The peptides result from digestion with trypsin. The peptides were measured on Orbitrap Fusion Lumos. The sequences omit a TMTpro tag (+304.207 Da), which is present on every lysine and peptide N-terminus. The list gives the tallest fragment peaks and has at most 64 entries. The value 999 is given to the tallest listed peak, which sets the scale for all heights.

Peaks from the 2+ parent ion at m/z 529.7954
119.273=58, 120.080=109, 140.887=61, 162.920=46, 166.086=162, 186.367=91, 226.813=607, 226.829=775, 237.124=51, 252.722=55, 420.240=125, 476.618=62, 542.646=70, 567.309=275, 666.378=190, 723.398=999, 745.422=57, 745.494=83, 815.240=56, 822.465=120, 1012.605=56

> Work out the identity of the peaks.
F immonium at 120.080; y1 at 166.086; y2 at 237.124; b1 at 420.240; b2 at 567.309; b3 at 666.378; b4 at 723.398; b5 at 822.465

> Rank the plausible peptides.
DFVGVAF - 0.99